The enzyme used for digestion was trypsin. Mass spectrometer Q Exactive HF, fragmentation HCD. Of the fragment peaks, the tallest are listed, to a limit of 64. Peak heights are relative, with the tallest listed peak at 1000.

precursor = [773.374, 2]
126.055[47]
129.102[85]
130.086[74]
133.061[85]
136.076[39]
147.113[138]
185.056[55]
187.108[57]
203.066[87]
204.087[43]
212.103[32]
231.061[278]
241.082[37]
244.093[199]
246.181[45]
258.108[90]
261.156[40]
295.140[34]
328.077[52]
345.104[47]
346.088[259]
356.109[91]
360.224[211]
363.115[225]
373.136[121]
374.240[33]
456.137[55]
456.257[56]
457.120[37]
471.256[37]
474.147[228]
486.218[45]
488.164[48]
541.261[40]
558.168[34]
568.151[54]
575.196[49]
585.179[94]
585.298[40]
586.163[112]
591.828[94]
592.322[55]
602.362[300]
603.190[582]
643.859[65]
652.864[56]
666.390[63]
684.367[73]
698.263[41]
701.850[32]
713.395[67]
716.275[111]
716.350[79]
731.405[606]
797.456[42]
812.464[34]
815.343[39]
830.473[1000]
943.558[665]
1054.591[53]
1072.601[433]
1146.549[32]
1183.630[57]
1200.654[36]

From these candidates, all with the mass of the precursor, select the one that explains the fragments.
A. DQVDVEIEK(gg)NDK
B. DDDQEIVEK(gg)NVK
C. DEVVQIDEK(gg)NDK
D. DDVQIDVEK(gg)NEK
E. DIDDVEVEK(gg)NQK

Final answer: B, DDDQEIVEK(gg)NVK. b and y ions matched in the spectrum: 2 for A, 15 for B, 2 for C, 2 for D and 1 for E.

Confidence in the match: almost certain
Assigned peaks: 129.102 (y1-H2O); 130.086 (y1-NH3); 147.113 (y1); 203.066 (a2); 231.061 (b2); 244.093 (int. DQ); 246.181 (y2); 258.108 (int. QE); 328.077 (b3-H2O); 346.088 (b3); 360.224 (y3); 373.136 (int. DQE); 456.137 (b4-H2O); 456.257 (int. K(gg)NV); 457.120 (b4-NH3); 471.256 (int. VEK(gg)); 474.147 (b4); 486.218 (int. DQEI); 488.164 (int. DDQE); 575.196 (a5); 585.179 (b5-H2O); 585.298 (int. VEK(gg)N); 586.163 (b5-NH3); 591.828 (y9-H2O²⁺); 592.322 (y9-NH3²⁺); 602.362 (y4); 603.190 (b5); 698.263 (b6-H2O); 713.395 (y5-H2O); 716.275 (b6); 731.405 (y5); 812.464 (y6-H2O); 815.343 (b7); 830.473 (y6); 943.558 (y7); 1054.591 (y8-H2O); 1072.601 (y8); 1183.630 (y9-NH3); 1200.654 (y9)